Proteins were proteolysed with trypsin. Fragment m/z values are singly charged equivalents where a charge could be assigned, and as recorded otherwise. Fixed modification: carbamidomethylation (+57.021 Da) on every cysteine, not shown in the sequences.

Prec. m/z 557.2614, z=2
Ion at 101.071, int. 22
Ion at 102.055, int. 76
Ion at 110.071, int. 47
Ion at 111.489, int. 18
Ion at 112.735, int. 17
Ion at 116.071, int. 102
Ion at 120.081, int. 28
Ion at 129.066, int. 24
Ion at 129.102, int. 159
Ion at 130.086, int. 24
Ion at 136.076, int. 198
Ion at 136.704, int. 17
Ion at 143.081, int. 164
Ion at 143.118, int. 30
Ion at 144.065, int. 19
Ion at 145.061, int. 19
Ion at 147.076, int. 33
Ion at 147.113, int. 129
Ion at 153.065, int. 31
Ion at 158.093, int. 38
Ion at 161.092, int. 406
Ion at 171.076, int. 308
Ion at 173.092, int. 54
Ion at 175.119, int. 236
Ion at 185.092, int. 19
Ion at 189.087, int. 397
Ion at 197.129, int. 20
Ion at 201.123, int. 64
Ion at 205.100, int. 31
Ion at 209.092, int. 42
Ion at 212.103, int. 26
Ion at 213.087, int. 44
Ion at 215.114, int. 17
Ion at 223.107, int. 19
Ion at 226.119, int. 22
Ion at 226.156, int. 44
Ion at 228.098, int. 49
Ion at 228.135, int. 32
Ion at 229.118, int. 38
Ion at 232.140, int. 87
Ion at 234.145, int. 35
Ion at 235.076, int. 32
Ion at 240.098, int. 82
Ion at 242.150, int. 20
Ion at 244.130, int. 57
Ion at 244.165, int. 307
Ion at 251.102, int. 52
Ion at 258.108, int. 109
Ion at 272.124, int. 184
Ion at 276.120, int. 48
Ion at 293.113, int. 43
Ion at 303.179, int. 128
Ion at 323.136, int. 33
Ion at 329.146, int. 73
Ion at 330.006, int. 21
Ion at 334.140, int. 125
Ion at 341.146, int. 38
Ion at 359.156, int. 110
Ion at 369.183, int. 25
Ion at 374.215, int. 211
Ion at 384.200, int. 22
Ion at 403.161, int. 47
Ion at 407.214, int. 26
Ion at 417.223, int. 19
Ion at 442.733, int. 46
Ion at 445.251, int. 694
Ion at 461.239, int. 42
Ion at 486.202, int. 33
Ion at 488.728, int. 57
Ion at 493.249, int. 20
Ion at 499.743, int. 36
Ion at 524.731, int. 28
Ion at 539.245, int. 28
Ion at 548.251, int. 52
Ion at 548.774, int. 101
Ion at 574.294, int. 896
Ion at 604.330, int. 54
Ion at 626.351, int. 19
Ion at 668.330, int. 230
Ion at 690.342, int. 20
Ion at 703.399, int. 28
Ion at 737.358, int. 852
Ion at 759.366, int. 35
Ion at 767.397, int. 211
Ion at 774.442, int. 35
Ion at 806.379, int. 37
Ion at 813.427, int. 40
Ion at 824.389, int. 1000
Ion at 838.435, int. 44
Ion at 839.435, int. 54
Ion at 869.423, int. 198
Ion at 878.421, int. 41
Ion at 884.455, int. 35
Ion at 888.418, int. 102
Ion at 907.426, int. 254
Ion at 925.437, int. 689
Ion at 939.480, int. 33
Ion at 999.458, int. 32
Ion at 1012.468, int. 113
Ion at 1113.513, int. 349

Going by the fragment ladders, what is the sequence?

The neutral mass of the precursor (m/z 557.2614, 2+) is 1112.508 Da.

y series, C-terminal residue first, counted from water plus a proton (19.018):
y1 175.119: +156.101 = R
y2 232.140: +57.021 = G
y3 303.179: +71.039 = A
y4 374.215: +71.036 = A
y5 445.251: +71.036 = A
y6 574.294: +129.043 = E
y7 737.358: +163.064 = Y
y8 824.389: +87.031 = S
y9 925.437: +101.048 = T
y10 1012.468: +87.031 = S
Subtract the last y ion from the whole peptide (MH+): 101.05 = T

We match the spectrum to TSTSYEAAAGR, calculated mass 1112.510 Da.

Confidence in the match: firm, 99%
Annotation: 824.389 is y8; 574.294 is y6; 737.358 is y7; 445.251 is y5; 925.437 is y9; 161.092 is a2; 189.087 is b2; 1113.513 is parent; 171.076 is b2-H2O; 907.426 is y9-H2O; 175.119 is y1; 374.215 is y4; 136.076 is immonium Y; 272.124 is b3-H2O; 143.081 is internal AA; 303.179 is y3; 1012.468 is y10; 359.156 is b4-H2O; 258.108 is internal STS-H2O; 232.140 is y2; 102.055 is immonium E; 251.102 is internal SY; 276.120 is internal STS; 293.113 is internal YE; 158.093 is y1-NH3; 806.379 is y8-H2O; 369.183 is y7++; 129.066 is internal AG; 101.071 is internal AG-CO; 223.107 is internal SY-CO; 215.114 is y2-NH3